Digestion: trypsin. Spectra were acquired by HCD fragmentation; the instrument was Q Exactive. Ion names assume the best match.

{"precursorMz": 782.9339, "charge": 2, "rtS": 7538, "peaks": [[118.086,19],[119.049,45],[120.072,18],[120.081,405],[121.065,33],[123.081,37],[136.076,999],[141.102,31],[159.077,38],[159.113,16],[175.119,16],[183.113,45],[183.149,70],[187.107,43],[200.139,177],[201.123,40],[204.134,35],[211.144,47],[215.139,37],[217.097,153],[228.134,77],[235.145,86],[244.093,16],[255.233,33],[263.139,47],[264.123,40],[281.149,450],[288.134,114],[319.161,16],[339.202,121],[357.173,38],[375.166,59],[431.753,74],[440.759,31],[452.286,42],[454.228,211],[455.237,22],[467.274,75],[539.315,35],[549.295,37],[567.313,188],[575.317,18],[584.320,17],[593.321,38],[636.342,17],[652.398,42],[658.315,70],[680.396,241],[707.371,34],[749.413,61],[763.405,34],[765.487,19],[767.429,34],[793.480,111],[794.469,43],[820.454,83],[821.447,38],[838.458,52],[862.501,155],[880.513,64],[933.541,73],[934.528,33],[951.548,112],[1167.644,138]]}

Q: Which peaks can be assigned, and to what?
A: 118.086 -> y1+ | 281.149 -> y2+ | 211.144 -> b2+ | 452.286 -> b4+ | 567.313 -> b5+ | 680.396 -> b6+ | 793.480 -> b7+ | 880.513 -> b8+ | 951.548 -> b9+ | 263.139 -> y2-H2O+ | 862.501 -> b8-H2O+ | 933.541 -> b9-H2O+ | 934.528 -> b9-NH3+ | 1167.644 -> b11-H2O+ | 183.149 -> a2+ | 539.315 -> a5+ | 652.398 -> a6+ | 765.487 -> a7+ | 159.077 -> int SA | 159.113 -> int SV-CO | 183.113 -> int LS-H2O | 187.107 -> int SV | 201.123 -> int LS | 244.093 -> int QD | 339.202 -> int PIQ | 357.173 -> int IQD | 454.228 -> int PIQD | 120.081 -> immonium F | 136.076 -> immonium Y

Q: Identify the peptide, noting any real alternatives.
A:
1. LPIQDILSAFSVYV 0.98

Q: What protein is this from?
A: Prominin-1 (PROM1, O43490, Homo sapiens), residues 400 to 413.